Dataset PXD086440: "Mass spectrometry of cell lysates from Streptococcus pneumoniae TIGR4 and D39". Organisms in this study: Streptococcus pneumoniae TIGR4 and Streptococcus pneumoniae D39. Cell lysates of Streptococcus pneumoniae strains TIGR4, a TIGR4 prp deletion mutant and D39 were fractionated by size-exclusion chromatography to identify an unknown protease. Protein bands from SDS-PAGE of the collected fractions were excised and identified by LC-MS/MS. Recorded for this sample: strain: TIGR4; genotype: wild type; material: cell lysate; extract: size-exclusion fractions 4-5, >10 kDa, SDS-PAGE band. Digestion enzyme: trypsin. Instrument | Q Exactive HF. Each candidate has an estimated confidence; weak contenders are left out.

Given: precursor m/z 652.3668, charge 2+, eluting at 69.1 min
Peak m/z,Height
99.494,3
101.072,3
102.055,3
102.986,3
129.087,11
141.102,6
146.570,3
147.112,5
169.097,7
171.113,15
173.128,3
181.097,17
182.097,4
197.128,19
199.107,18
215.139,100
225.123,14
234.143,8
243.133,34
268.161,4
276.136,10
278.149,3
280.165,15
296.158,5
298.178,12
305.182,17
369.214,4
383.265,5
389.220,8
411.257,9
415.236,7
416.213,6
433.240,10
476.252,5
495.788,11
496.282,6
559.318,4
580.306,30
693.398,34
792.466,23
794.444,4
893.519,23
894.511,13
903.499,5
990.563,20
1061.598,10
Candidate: EIAPTVLFQASK, probability 99%
Modifications: none; Formula: C60H98N14O18; Calculated monoisotopic mass: 1302.7184 Da; Matched intensity: 84%; Bonds covered: 10 of 11; Source protein: Iron-compound ABC transporter, iron-compound-binding protein (SPD_1652, A0A0H2ZMC3); Protein positions: 136-147; Taxon: Streptococcus pneumoniae; Neutral mass: 1302.719 Da
Fragment matches:
ion	m/z
imm. Q	101.072
a1	102.055
internal-AP-CO	141.102
y1	147.112
internal-AP	169.097
internal-PT-CO	171.113
internal-PT-H2O	181.097
internal-PT	199.107
a2	215.139
b2-H2O	225.123
y2	234.143
b2	243.133
internal-FQ	276.136
internal-PTV-H2O	280.165
b3-H2O	296.158
internal-PTV	298.178
y3	305.182
internal-APTV	369.214
internal-LFQ	389.220
internal-PTVL	411.257
y4-H2O	415.236
y4-NH3	416.213
y4	433.240
y9++	495.788
y5	580.306
y6	693.398
y7	792.466
y8	893.519
y9	990.563
y10	1061.598